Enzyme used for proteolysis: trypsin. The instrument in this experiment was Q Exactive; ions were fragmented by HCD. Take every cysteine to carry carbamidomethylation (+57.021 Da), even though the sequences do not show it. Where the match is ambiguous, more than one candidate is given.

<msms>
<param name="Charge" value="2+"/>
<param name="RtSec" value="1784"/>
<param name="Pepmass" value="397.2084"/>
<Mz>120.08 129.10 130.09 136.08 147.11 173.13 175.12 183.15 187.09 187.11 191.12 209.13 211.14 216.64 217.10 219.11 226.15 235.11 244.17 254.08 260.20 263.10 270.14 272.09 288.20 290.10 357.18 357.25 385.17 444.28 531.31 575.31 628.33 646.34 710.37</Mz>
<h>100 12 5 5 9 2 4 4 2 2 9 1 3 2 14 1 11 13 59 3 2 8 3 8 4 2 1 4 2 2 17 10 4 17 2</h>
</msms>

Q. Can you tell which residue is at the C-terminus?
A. K, that is, lysine.

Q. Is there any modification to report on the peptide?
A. Negative.

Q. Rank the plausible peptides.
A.
#1 FDSSLPK - confident, 99%

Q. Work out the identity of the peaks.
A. y1+ at 147.11; y2+ at 244.17; y3+ at 357.25; y4+ at 444.28; y5+ at 531.31; y6+ at 646.34; b2+ at 263.10; y1-H2O+ at 129.10; y1-NH3+ at 130.09; y2-H2O+ at 226.15; y6-H2O+ at 628.33; a2+ at 235.11; internal-LP-CO at 183.15; internal-LP at 211.14; internal-DSS-H2O at 272.09; internal-DSS at 290.10; immonium F at 120.08

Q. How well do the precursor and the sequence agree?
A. The computed m/z is 397.2082; the error is therefore +0.6 ppm.

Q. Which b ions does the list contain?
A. b2.

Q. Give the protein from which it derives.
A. Chitobiosyldiphosphodolichol beta-mannosyltransferase (ALG1, P16661), residues 297 to 303.

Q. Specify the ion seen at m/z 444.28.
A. m/z 444.28: y4+, the last 4 residues (SLPK), charge 1+.